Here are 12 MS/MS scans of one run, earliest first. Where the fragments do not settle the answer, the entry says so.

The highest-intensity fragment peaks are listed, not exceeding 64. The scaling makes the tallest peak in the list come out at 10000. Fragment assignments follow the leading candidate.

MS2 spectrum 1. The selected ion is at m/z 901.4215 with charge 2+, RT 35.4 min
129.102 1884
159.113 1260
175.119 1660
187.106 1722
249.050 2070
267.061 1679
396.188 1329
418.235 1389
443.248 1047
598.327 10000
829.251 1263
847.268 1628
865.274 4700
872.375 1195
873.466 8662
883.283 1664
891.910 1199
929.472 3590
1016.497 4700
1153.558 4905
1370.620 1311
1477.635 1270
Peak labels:
ion	m/z
a2	159.113
y1	175.119
b2	187.106
y6	598.327
b9	872.375
prec-18^2	891.910
y9	929.472
y10	1016.497
y11	1153.558
Top candidate: SVSSASEHSTTEPSPAAR at M+1
Estimated confidence: fairly confident
Not ruled out: none close
Chemical formula: C72H117N23O31 | Calculated mass: 1799.8286 Da | From protein: Proline rich 36 (PRR36, F7AVI8) | Residues: 207-224 | Taxon: Macaca mulatta

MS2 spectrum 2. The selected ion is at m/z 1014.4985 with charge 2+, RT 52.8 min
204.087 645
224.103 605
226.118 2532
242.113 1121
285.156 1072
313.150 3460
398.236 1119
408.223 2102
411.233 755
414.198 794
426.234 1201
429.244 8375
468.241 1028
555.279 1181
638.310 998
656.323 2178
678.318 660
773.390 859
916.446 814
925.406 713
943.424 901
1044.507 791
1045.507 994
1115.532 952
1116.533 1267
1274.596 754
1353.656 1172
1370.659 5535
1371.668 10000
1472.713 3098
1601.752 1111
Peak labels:
ion	m/z
b3-18	224.103
int PQ	226.118
b3	242.113
a4	285.156
b4	313.150
a5	398.236
b5-18	408.223
y4-18	411.233
b5	426.234
y4	429.244
int PGALE	468.241
b6	555.279
b7-18	638.310
b7	656.323
y11	1044.507
y11 M+1	1045.507
y12	1115.532
y12 M+1	1116.533
y15	1370.659
y15 M+1	1371.668
Top candidate: SPGALETPSAAGSQGNTAPQGK at M+2
Estimated confidence: fairly confident
Not ruled out: none close
Chemical formula: C83H136N26O33 | Calculated mass: 2024.9763 Da

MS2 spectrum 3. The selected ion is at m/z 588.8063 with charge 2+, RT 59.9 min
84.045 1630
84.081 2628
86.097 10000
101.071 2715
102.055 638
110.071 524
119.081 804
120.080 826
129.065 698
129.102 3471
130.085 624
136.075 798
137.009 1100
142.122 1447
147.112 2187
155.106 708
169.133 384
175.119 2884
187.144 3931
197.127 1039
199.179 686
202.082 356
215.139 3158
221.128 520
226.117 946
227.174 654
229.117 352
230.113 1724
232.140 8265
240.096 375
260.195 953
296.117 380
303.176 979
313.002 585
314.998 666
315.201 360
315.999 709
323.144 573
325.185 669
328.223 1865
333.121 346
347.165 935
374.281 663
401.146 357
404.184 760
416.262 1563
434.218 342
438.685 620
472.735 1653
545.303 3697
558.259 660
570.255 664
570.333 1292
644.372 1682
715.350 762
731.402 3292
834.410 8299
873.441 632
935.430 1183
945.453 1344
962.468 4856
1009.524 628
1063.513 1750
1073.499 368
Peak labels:
ion	m/z
immonium E-18	84.045
immonium L/I	86.097
immonium Q	101.071
immonium E	102.055
y1	175.119
a2	187.144
b2-18	197.127
b2	215.139
int VE	229.117
int TQ	230.113
y2	303.176
a3	315.201
b3-18	325.185
int TQC	333.121
y3	416.262
y8-18^2	472.735
y4	545.303
y5	644.372
y6	731.402
y7	834.410
y8-17	945.453
y8	962.468
y9	1063.513
Top candidate: ITQCSVEIQR
Estimated confidence: confident
Not ruled out: none close
Chemical formula: C48H85N15O17S | Calculated mass: 1175.5969 Da | From protein: Syntaxin-7 (STX7, F7ATP9) | Residues: 25-34 | Taxon: Macaca mulatta

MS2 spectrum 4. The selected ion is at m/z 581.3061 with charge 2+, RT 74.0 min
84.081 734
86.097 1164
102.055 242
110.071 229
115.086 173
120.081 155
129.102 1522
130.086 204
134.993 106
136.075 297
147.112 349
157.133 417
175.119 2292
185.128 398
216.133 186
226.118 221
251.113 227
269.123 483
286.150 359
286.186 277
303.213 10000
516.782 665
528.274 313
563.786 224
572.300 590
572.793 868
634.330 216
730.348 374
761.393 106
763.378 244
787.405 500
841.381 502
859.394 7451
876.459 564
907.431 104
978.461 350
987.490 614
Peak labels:
ion	m/z
immonium K-17	84.081
immonium L/I	86.097
a1	102.055
y1	175.119
b2-17	269.123
b2	286.150
y2-17	286.186
y2	303.213
y8^2	516.782
b4	528.274
prec-18^2	572.300
prec-17^2	572.793
y5	634.330
y6	763.378
b7-18	841.381
b7	859.394
y7	876.459
b8	987.490
Top candidate: ERLELCDKR
Estimated confidence: confident
Not ruled out: none close
Chemical formula: C47H84N16O16S | Calculated mass: 1160.5972 Da

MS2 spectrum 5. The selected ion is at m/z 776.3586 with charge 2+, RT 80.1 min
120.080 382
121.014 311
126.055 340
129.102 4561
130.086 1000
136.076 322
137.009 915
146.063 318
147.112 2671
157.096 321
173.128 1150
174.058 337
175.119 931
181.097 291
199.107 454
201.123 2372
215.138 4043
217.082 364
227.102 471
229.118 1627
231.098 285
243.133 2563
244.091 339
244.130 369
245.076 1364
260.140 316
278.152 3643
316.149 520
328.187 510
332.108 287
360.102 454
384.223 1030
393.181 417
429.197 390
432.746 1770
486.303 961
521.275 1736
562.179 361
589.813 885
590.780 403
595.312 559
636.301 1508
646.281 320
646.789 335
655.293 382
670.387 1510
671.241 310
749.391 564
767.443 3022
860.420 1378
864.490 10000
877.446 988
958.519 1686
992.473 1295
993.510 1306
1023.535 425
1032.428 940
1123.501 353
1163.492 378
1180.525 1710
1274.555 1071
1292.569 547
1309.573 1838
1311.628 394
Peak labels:
ion	m/z
y1-18	129.102
y1-17	130.086
y1	147.112
a2	215.138
b2	243.133
y2-18	260.140
y2	278.152
y3	393.181
b4	429.197
y4	521.275
y5	636.301
y11-18^2	646.281
y11-18^2 M+1	646.789
y11^2	655.293
y6	749.391
y7-17	860.420
y7	877.446
y8	992.473
y9	1123.501
y10-17	1163.492
y10	1180.525
b11	1274.555
y11	1309.573
Top candidate: IEEGMDQIN[Deamidated]KDMK
Estimated confidence: confident
Not ruled out: none close
Chemical formula: C63H106N16O25S2 | Calculated mass: 1550.6956 Da

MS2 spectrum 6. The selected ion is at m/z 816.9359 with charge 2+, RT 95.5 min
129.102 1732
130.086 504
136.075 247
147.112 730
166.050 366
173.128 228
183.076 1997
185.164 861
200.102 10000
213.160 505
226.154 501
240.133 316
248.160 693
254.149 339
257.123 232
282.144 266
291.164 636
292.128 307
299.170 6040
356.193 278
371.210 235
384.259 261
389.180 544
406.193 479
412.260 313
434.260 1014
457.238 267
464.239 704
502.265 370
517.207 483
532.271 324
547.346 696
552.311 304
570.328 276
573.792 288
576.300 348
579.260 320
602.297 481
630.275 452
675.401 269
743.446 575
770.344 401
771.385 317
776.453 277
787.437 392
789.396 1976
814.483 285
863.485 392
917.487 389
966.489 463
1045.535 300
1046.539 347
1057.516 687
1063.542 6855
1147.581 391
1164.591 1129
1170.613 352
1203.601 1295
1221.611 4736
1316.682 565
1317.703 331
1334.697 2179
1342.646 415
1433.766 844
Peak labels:
ion	m/z
y1-18	129.102
y1-17	130.086
y1	147.112
b2-17	183.076
int VI-28	185.164
b2	200.102
int VI	213.160
b3-17	282.144
b3	299.170
a4	384.259
b4	412.260
y4	434.260
int PCSTQ	517.207
y10^2	532.271
y5	547.346
b6-18	552.311
b6	570.328
y11-18^2	573.792
y12-18^2	602.297
y6	675.401
y7	776.453
y8	863.485
y9	966.489
y10-18	1045.535
y10-18 M+1	1046.539
y10	1063.542
y11	1164.591
y12-18	1203.601
y12	1221.611
y13-18	1316.682
y13	1334.697
y14	1433.766
Top candidate: AQVIGTPCSTQISSLK
Estimated confidence: confident
Not ruled out: none close
Chemical formula: C69H121N19O24S | Calculated mass: 1631.8553 Da | From protein: Oligodendrocyte-myelin glycoprotein (OMG, F7GZA4) | Residues: 247-262 | Taxon: Macaca mulatta

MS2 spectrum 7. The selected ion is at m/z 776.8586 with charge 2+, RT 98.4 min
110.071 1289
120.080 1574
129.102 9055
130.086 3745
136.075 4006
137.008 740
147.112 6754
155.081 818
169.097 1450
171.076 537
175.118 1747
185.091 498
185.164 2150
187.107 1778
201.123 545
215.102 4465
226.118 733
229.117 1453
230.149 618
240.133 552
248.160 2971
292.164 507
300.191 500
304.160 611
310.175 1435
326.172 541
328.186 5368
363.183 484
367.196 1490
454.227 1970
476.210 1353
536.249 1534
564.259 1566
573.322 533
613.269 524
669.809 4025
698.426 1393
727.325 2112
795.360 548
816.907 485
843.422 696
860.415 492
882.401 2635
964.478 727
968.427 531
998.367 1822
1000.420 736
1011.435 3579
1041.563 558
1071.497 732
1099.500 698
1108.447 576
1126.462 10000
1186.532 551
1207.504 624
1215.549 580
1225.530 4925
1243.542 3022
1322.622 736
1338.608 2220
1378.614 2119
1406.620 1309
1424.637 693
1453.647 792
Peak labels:
ion	m/z
y1-18	129.102
y1-17	130.086
immonium Y	136.075
y1	147.112
a2	187.107
int DL-28	201.123
b2	215.102
int DL	229.117
y2-18	292.164
a3	300.191
y2	310.175
b3	328.186
y3	367.196
y4	454.227
y11^2	613.269
y12^2	669.809
y13^2	727.325
y8	860.415
b9	1000.420
y9	1011.435
a10	1071.497
b10	1099.500
y10-18	1108.447
y10	1126.462
b11	1186.532
a12	1215.549
y11	1225.530
b12	1243.542
y12	1338.608
a13	1378.614
b13	1406.620
y13	1453.647
Top candidate: VDLVDESGYVSGYK plus a sodium ion in place of a proton (+21.982 Da), site not determined
Estimated confidence: fairly confident
Not ruled out: none close

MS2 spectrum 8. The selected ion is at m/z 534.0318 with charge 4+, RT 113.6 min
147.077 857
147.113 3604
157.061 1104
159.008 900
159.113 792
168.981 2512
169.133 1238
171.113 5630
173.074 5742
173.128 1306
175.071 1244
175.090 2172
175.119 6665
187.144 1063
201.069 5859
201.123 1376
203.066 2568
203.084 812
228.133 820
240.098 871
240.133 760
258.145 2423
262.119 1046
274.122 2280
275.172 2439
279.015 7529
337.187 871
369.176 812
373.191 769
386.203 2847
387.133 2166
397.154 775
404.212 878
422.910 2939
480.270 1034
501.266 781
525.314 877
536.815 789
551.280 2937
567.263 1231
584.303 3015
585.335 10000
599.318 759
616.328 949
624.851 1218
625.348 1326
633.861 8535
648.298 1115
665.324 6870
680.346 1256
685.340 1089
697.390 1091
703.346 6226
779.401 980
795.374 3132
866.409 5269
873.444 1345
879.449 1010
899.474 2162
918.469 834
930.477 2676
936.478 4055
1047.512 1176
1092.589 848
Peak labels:
ion	m/z
y1	147.113
b2	171.113
y2-17	258.145
b3	274.122
y2	275.172
b4	373.191
y3-18	386.203
y3	404.212
y4	551.280
b12^2	599.318
y5-17	648.298
y5	665.324
b9	873.444
y7	879.449
y8-18	918.469
y8	936.478
y9-17	1047.512
Top candidate: AVCVLKGDSPVQGTINFEQK
Estimated confidence: confident
Not ruled out: none close
Chemical formula: C93H153N25O30S | Calculated mass: 2132.0936 Da | From protein: Superoxide dismutase [Cu-Zn] (SOD1, Q8HXQ0) | Residues: 5-24 | Taxon: Macaca mulatta

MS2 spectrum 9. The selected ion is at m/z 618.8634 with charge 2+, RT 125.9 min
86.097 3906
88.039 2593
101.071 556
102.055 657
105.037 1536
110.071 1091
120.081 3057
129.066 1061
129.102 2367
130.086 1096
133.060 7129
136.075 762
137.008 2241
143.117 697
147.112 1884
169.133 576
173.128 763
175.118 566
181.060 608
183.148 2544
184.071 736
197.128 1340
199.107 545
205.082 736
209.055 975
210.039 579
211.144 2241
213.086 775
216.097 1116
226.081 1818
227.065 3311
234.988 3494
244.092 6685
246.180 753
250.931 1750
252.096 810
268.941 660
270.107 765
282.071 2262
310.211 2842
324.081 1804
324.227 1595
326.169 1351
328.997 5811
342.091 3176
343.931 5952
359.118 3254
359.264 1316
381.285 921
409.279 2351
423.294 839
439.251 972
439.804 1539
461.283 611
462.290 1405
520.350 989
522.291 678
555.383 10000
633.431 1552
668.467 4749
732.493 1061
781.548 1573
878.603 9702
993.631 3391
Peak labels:
ion	m/z
immonium L/I	86.097
a1	88.039
immonium Q	101.071
y1-18	129.102
y1-17	130.086
y1	147.112
int PV-28	169.133
int PI-28	183.148
int PV	197.128
int PI	211.144
int DP	213.086
a2	216.097
b2-18	226.081
b2-17	227.065
b2	244.092
y2	246.180
int LPV	310.211
int PIL	324.227
int DPI	326.169
b3-17	342.091
b3	359.118
y3	359.264
int PVLV	409.279
int ILPV	423.294
int DPIL	439.251
y8^2	439.804
int PILPV	520.350
y5	555.383
int PILPVL	633.431
y6	668.467
y7	781.548
y8	878.603
y9	993.631
Top candidate: N[Deamidated]QDPILPVLVK
Estimated confidence: leaning
Not ruled out: NQ[Deamidated]DPILPVLVK - doubtful

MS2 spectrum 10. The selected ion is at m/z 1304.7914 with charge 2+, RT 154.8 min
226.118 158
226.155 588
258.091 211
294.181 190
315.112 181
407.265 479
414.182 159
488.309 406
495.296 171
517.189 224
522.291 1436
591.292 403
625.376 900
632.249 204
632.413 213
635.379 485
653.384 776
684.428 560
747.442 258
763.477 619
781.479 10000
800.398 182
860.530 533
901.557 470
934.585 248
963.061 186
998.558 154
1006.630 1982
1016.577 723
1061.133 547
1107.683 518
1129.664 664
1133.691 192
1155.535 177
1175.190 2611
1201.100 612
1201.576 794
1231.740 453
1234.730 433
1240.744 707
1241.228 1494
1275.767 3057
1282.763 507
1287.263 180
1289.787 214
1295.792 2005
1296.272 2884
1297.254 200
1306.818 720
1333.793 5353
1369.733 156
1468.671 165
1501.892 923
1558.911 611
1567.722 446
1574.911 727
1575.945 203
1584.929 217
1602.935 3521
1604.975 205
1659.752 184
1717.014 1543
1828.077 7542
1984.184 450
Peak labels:
ion	m/z
int PK	226.155
int PPV	294.181
int PPVL	407.265
y4	488.309
int PATPK	495.296
int PPVLD	522.291
b7	625.376
int PKPPVL	632.413
int PPVLDL	635.379
y6	684.428
y7-18	763.477
y7	781.479
b10	934.585
b20^2	963.061
y9	1006.630
b22^2	1061.133
y10	1107.683
b12	1133.691
b24^2	1175.190
b25^2	1231.740
b13	1234.730
y12	1275.767
prec-18^2	1295.792
prec-17^2	1296.272
b14	1333.793
b16	1501.892
b17-18	1584.929
b17	1602.935
b19	1828.077
y19	1984.184
Top candidate: GVAGALRPLVQATVPATPKPPVLDLK
Estimated confidence: fairly confident
Not ruled out: none close
Chemical formula: C120H206N32O32 | Calculated mass: 2607.5476 Da

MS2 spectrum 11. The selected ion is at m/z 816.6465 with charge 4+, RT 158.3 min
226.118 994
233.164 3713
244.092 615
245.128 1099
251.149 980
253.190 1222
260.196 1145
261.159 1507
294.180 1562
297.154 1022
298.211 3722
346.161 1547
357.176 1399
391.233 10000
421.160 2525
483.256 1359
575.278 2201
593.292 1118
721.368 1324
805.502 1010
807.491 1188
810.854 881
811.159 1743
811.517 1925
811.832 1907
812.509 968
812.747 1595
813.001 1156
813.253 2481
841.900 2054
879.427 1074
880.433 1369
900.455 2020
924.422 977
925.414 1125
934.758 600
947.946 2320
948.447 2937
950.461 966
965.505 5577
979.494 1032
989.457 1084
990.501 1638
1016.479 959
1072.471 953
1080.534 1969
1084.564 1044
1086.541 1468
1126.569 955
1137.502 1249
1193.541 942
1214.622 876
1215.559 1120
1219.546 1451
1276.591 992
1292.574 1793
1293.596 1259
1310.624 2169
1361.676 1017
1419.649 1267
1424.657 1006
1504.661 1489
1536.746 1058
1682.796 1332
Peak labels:
ion	m/z
y2	294.180
y5^2	297.154
b3	298.211
y3	391.233
y8^2	483.256
y5-18	575.278
y5	593.292
y14^2	841.900
y16^2	947.946
y16^2 M+1	948.447
y8	965.505
y17^2	1016.479
y9	1080.534
y11-17	1293.596
y11	1310.624
y14	1682.796
Top candidate: ALLFSNNTQELHPDPFQTEDPFKSDPFK at M+1
Estimated confidence: tentative
Not ruled out: ALLFSNN[Deamidated]TQELHPDPFQTEDPFKSDPFK - doubtful; ALLFSN[Deamidated]NTQELHPDPFQTEDPFKSDPFK - doubtful; ALLFSNNTQ[Deamidated]ELHPDPFQTEDPFKSDPFK - doubtful

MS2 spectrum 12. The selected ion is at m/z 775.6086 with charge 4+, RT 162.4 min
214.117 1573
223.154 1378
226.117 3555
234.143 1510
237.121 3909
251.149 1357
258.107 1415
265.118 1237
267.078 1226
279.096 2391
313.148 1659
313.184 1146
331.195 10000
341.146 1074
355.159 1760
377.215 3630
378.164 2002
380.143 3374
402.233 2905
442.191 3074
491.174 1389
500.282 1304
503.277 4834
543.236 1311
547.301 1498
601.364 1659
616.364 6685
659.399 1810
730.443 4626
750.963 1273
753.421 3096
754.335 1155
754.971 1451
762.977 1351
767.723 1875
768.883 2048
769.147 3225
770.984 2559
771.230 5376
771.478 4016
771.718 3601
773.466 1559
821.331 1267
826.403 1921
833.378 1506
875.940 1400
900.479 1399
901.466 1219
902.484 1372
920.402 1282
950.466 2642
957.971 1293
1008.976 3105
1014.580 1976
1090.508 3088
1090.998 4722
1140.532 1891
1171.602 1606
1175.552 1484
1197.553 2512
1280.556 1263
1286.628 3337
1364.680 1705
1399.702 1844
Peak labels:
ion	m/z
int HL-28	223.154
int PQ	226.117
y2	234.143
int TY-28	237.121
int HL	251.149
int QE	258.107
int TY	265.118
int YC	267.078
int YD	279.096
b3	313.148
y3-18	313.184
y3	331.195
int PQE	355.159
y7^2	377.215
int YDV	378.164
int TYD	380.143
y4	402.233
b4	442.191
y9^2	500.282
y5	503.277
b5	543.236
y6	616.364
y7	753.421
y14^2	768.883
b7	821.331
y15^2	826.403
y16^2	875.940
y8	900.479
b8	920.402
y18^2	1008.976
y19^2	1090.508
y11	1171.602
y21^2	1197.553
y12	1286.628
y13	1399.702
Top candidate: SPQETYDVYCYVDHLDGDVFHLTAPSK
Estimated confidence: leaning
Not ruled out: SPQETYDVYCYVDHLDGDVFHITAPSK - doubtful

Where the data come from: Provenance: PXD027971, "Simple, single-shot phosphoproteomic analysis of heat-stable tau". Species in the dataset: Macaca mulatta and Rattus norvegicus. The sample: material: dorsolateral prefrontal cortex; time: 25.3 years of age; age group: aged; extract: heat-stable fraction, total lysate (unenriched). Digested with trypsin. The spectra were recorded on Q Exactive.